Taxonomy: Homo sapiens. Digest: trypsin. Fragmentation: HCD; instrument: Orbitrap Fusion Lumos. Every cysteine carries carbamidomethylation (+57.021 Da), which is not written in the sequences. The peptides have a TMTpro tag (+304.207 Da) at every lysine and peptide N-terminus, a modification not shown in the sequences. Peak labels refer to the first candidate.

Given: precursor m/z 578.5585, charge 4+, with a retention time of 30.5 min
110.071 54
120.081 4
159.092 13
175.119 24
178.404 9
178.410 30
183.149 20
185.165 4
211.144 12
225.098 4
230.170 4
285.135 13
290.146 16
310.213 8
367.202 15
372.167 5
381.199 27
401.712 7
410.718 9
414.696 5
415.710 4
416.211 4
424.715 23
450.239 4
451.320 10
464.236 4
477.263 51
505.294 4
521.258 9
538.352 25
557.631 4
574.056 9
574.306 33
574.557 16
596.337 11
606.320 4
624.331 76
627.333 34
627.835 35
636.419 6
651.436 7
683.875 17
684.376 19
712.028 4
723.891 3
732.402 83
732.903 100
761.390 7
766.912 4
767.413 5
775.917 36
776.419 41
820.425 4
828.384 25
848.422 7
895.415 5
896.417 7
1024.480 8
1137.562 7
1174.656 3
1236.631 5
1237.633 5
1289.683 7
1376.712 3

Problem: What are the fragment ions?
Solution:
175.119  y(1)
290.146  y(2)
828.384  y(7)
414.696  y(7)++
521.258  y(9)++
627.333  y(11)++
683.875  y(12)++
732.402  y(13)++
775.917  y(14)++
477.263  b(2)
624.331  b(3)
761.390  b(4)
381.199  b(4)++
848.422  b(5)
424.715  b(5)++
1024.480  y(9)-NH3
1137.562  y(10)-NH3
1236.631  y(11)-NH3
723.891  y(13)-NH3++
766.912  y(14)-H2O++
606.320  b(3)-H2O
415.710  b(5)-H2O++
464.236  b(6)-H2O++
596.337  a(3)
820.425  a(5)
574.056  precursor-H2O++++
574.306  precursor-NH3++++
183.149  internal-PI-CO
211.144  internal-PI
225.098  internal-HS
285.135  internal-FH
310.213  internal-PIV
372.167  internal-FHS
636.419  internal-PIVLGR
110.071  imm(H)
120.081  imm(F)
574.557  precursor-NH3++++ isotope
627.835  y(11)++ isotope
684.376  y(12)++ isotope
732.903  y(13)++ isotope
767.413  y(14)-H2O++ isotope
776.419  y(14)++ isotope
1237.633  y(11)-NH3 isotope

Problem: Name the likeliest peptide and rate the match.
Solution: GDFHSPIVLGRPPNTEDR
Confidence: 99%
Close rivals: -

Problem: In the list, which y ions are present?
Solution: y1, y2, y7, y9, y11, y12, y13 and y14.

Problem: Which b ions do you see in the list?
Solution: b2, b3, b4 and b5.

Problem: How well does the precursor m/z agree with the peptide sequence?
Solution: Theoretical m/z 578.5583; mass error +0.3 ppm.